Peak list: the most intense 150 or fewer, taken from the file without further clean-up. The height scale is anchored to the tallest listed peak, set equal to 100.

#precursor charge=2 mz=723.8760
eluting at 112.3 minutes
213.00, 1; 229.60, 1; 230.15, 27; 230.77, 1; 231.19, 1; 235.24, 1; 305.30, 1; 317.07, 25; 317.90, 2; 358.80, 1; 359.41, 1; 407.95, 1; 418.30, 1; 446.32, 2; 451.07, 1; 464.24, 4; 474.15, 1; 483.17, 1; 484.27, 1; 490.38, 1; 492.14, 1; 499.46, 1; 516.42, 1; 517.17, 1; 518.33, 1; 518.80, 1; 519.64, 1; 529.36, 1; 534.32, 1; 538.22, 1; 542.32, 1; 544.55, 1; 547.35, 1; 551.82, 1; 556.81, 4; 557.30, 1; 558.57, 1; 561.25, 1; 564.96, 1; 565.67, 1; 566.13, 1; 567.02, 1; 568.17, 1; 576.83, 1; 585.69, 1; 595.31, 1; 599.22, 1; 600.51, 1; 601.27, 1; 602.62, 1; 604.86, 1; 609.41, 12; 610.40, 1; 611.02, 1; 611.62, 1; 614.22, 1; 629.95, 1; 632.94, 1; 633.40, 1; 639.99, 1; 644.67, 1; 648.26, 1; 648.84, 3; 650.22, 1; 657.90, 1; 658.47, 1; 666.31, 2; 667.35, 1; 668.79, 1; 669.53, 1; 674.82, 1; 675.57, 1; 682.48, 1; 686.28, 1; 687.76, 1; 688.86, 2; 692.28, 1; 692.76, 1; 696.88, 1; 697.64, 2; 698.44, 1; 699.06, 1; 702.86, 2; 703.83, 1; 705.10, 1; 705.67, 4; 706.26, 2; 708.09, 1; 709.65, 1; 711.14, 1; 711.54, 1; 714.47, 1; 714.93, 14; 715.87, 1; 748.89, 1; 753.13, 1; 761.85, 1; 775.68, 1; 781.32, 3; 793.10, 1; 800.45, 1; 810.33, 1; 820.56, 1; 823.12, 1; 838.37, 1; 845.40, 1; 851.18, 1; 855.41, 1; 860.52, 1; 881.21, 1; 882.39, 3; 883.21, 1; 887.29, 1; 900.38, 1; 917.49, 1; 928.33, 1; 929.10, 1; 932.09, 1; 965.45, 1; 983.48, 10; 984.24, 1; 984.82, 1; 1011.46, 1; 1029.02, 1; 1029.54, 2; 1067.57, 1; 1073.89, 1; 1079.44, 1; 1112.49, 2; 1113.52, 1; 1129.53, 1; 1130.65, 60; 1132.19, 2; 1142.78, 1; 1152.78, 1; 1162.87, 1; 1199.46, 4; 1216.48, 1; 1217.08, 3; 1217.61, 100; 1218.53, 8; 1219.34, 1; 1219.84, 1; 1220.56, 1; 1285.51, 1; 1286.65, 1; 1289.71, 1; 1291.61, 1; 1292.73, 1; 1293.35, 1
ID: (+304.21)-LTFDTTFSPN
Est. probability: 0.99
Runners-up: none
Modified residues: a TMTpro tag on the N-terminus
Explained intensity: 71%
Backbone bonds with an ion: 5 of 9
Protein match: Non-selective voltage-gated ion channel VDAC2 (Vdac2, Q60930)
Location: 109-118
Species: Mus musculus
Observed mass: 1445.737 Da
Peptide ends: one end was not made by the enzyme
Residues the ladder does not order: T2-T5, P9-N10
Identified fragments: 1217.61 -> b8; 1130.65 -> b7; 230.15 -> y2; 317.07 -> y3; 714.93 -> precursor-18^2; 983.48 -> b6; 1218.53 -> b8 13C; 1199.46 -> b8-18; 464.24 -> y4; 882.39 -> b5; 1112.49 -> b7-18; 446.32 -> y4-18; 1029.54 -> y9; 883.21 -> b5 13C; 1113.52 -> b7-18 13C

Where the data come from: Sample from Mus musculus. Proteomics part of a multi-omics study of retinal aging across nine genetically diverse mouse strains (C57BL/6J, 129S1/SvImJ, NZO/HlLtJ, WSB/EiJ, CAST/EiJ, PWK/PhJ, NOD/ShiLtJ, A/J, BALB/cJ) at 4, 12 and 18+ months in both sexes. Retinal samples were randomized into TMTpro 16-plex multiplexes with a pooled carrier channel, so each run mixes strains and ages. Sample conditions: material: retina; mixed conditions: nine mouse strains at 4, 12 and 18 months, both sexes, plus pooled carrier channel. Digestion of the proteins employed trypsin. Data were collected with CID fragmentation on Orbitrap Eclipse. Expect fragment mass errors of up to 0.5 m/z.